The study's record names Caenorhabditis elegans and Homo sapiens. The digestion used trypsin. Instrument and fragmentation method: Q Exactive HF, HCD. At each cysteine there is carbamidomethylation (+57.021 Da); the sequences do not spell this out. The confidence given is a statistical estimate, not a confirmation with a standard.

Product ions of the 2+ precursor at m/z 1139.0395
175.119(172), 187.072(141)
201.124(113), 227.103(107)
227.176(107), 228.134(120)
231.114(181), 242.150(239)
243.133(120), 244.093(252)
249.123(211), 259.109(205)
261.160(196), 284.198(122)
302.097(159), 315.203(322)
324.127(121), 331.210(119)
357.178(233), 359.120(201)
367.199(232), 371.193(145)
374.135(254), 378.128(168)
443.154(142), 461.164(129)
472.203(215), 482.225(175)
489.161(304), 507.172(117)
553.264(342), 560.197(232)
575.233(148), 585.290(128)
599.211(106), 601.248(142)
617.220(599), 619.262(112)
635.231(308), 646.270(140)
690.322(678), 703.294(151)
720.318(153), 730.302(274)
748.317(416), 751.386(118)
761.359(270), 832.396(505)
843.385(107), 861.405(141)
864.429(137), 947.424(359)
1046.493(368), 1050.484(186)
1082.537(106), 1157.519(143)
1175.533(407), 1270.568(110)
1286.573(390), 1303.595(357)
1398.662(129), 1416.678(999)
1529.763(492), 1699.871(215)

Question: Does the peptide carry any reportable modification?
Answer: None to report.

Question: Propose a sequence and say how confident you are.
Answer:
- EFDDAGLILQEVDAAHADGYK (secure, 99%)

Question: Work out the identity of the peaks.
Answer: 367.20 = y3, 482.23 = y4, 553.26 = y5, 690.32 = y6, 761.36 = y7, 832.40 = y8, 947.42 = y9, 1046.49 = y10, 1175.53 = y11, 1303.60 = y12, 1416.68 = y13, 1529.76 = y14, 1699.87 = y16, 507.17 = b4, 635.23 = b6, 748.32 = b7, 861.41 = b8, 1157.52 = y11-H2O, 1286.57 = y12-NH3, 1398.66 = y13-H2O, 259.11 = b2-H2O, 374.14 = b3-H2O, 489.16 = b4-H2O, 560.20 = b5-H2O, 617.22 = b6-H2O, 730.30 = b7-H2O, 843.39 = b8-H2O, 249.12 = a2, 720.32 = a7, 187.07 = internal-DA, 227.18 = internal-LI, 242.15 = internal-LQ, 244.09 = internal-DAG, 284.20 = internal-GLI, 302.10 = internal-DDA, 357.18 = internal-QEV, 359.12 = internal-DDAG, 371.19 = internal-LQE, 378.13 = internal-FDD, 472.20 = internal-QEVD

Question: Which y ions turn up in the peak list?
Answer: y3, y4, y5, y6, y7, y8, y9, y10, y11, y12, y13, y14 and y16.

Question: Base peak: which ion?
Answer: The peak at m/z 1416.678 is assigned to y13, which represents the last 13 residues (LQEVDAAHADGYK), charge 1+.

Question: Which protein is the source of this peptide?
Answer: Nucleolar protein 56 (nol-56, Q21276, Caenorhabditis elegans), residues 23 to 43.